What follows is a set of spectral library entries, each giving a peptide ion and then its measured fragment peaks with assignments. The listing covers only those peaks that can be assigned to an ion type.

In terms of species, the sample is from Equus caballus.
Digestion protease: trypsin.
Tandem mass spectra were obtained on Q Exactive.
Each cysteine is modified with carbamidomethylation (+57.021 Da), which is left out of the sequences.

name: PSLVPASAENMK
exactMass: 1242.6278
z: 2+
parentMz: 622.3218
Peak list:
129.102 → 46 = y1-H2O
141.103 → 7 = int(PA-CO)
147.113 → 15 = y1
157.097 → 26 = a2
167.081 → 65 = b2-H2O
169.097 → 9 = int(PA)
185.092 → 90 = b2
201.123 → 11 = int(SL)
256.129 → 12 = int(PAS)
280.165 → 100 = b3-H2O
298.176 → 89 = b3
327.165 → 9 = int(PASA)
369.250 → 21 = a4
392.195 → 26 = y3
397.243 → 11 = b4
456.208 → 14 = int(PASAE)
521.239 → 11 = y4
570.251 → 14 = int(PASAEN)
592.273 → 9 = y5
679.307 → 12 = y6
750.343 → 9 = y7
847.397 → 96 = y8
946.461 → 11 = y9
How sure: high

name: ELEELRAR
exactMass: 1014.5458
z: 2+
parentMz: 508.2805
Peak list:
102.055 → 48 = a1
112.087 → 16 = immonium R-NH3
157.108 → 4 = y1-H2O
158.092 → 5 = y1-NH3
175.119 → 46 = y1
215.139 → 100 = a2
225.123 → 18 = b2-H2O
229.129 → 5 = y2-NH3
231.097 → 4 = int(EE-CO)
241.082 → 7 = int(EE-H2O)
243.134 → 20 = b2
246.156 → 19 = y2
258.174 → 33 = y4++
259.092 → 11 = int(EE)
322.695 → 24 = y5++
354.166 → 10 = b3-H2O
372.176 → 6 = b3
385.230 → 22 = y3-NH3
387.217 → 7 = y6++
443.759 → 33 = y7++
498.314 → 26 = y4-NH3
499.275 → 60 = precursor-H2O++
515.340 → 5 = y4
627.357 → 27 = y5-NH3
644.383 → 5 = y5
756.399 → 29 = y6-NH3
770.403 → 5 = b6
773.424 → 10 = y6
841.439 → 5 = b7
869.482 → 6 = y7-NH3
How sure: fairly high

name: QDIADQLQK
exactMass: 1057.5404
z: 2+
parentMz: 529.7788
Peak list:
101.071 → 100 = a1
129.102 → 13 = y1-H2O
130.086 → 7 = y1-NH3
147.113 → 10 = y1
242.150 → 4 = int(QL)
244.093 → 7 = b2
257.161 → 8 = y2-H2O
258.145 → 13 = y2-NH3
275.171 → 11 = y2
300.156 → 5 = int(DIA)
315.130 → 9 = int(ADQ)
357.177 → 3 = b3
388.255 → 6 = y3
411.188 → 1 = b4-NH3
428.215 → 6 = b4
684.366 → 3 = y6-H2O
685.352 → 10 = y6-NH3
702.378 → 11 = y6
930.486 → 3 = y8
How sure: high